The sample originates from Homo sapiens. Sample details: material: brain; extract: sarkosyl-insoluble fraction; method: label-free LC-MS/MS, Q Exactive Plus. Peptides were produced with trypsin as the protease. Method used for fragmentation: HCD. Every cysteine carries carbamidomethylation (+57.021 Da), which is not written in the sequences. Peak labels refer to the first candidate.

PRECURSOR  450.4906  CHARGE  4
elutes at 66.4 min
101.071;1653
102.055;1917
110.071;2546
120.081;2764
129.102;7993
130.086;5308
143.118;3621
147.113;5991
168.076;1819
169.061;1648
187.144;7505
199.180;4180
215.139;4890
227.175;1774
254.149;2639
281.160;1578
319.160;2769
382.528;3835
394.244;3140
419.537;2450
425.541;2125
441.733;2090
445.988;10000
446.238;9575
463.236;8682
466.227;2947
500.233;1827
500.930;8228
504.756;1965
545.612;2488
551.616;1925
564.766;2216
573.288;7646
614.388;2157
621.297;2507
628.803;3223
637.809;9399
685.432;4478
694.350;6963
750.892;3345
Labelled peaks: a1 101.071, immonium E 102.055, immonium H 110.071, immonium F 120.081, y1-H2O 129.102, y1-NH3 130.086, y1 147.113, b2-H2O 168.076, b2-NH3 169.061, int(IL-CO) 199.180, int(IL) 227.175, b3-H2O 281.160, y3 319.160, y9³⁺ 382.528, b4-H2O 394.244, y10³⁺ 425.541, p-H2O⁴⁺ 445.988, p-NH3⁴⁺ 446.238, y11³⁺ 463.236, y4 466.227, y12³⁺ 500.930, y8²⁺ 504.756, b14³⁺ 551.616, y9²⁺ 573.288, y10-H2O²⁺ 628.803, y10²⁺ 637.809, y11²⁺ 694.350, y12²⁺ 750.892
First choice: QGILLEHREKEFGDK (confidence 99%)
Modified residues: none | Precursor mass error: -2.2 ppm | Matched intensity: 76% | Protein's organism: Homo sapiens | Measured neutral mass: 1797.933 Da | Order taken from the database: Q1-I3, R8-E11, G13-D14